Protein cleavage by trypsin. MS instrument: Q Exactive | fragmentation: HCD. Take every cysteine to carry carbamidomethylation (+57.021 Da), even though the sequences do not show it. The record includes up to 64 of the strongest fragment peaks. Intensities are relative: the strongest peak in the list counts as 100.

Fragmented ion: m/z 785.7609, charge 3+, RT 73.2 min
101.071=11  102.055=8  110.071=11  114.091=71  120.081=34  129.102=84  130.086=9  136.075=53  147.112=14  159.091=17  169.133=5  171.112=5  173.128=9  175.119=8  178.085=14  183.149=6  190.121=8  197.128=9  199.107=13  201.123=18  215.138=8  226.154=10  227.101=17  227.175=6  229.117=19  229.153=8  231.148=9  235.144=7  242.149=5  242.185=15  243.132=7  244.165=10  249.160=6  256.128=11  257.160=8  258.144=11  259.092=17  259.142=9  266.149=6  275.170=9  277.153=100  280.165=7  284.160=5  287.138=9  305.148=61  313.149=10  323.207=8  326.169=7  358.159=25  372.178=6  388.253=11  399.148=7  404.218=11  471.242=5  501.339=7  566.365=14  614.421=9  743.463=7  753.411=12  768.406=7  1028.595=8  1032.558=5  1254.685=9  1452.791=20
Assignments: 147.112 y1, 275.170 y2, 388.253 y3, 501.339 y4, 614.421 y5, 743.463 y6, 1028.595 y9, 1254.685 y11, 1452.791 y13, 305.148 b2, 404.218 b3, 129.102 y1-H2O, 130.086 y1-NH3, 257.160 y2-H2O, 258.144 y2-NH3, 287.138 b2-H2O, 114.091 a1, 277.153 a2, 171.112 internal PT-CO, 199.107 internal PT, 201.123 internal VE-CO, 215.138 internal EL-CO, 226.154 internal KP, 227.101 internal PE, 227.175 internal IL, 229.117 internal VE, 242.149 internal LQ, 242.185 internal LK, 243.132 internal EL, 259.092 internal EE, 358.159 internal VEE, 372.178 internal EEL, 399.148 internal PEGD, 471.242 internal VEEL, 101.071 imm Q, 102.055 imm E, 136.075 imm Y
First choice: [Acetyl]-VYVEELKPTPEGDLEILLQK, strong
Calculated monoisotopic mass: 2354.2621 Da
Mass error: -0.5 ppm
Bond coverage: 11 of 19
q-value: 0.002
Source protein: Beta-lactoglobulin (LGB, P02754)
Residues: 57-76
Protein's organism: Bos taurus
Neutral mass: 2354.261 Da
Stretches of unproven order: V1-Y2, E4-K7, P8-T9, P10-E11, G12-L14